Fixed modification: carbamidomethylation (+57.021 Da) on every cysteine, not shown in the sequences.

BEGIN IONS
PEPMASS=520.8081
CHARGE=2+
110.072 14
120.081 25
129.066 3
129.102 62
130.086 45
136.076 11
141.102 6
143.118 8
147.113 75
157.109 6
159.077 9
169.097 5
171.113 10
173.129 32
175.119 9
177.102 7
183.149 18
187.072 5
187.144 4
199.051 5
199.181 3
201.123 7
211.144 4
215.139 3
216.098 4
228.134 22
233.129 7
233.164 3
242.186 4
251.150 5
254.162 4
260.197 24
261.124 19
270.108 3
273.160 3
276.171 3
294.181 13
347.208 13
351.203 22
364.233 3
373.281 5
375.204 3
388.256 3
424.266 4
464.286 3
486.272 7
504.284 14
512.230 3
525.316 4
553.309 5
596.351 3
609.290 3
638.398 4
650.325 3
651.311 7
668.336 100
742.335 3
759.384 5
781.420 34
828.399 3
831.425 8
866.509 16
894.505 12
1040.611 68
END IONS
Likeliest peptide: RPAVEDILK 99%
Modified residues: none | Elemental formula: C46H81N13O14 | Matched intensity: 56% | Observed mass: 1039.602 Da
Fragment ions: 129.102 -> y1-18; 130.086 -> y1-17; 147.113 -> y1; 242.186 -> y2-18; 254.162 -> b2; 260.197 -> y2; 373.281 -> y3; 424.266 -> b4; 525.316 -> a5; 553.309 -> b5; 650.325 -> b6-18; 651.311 -> b6-17; 668.336 -> b6; 781.420 -> b7; 866.509 -> a8; 894.505 -> b8; 1040.611 -> precursor

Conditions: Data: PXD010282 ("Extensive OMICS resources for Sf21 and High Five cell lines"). Organisms in this study: Spodoptera frugiperda and Trichoplusia ni. Cleavage enzyme: trypsin. The software merged each recognised isotope cluster into one peak at charge 1.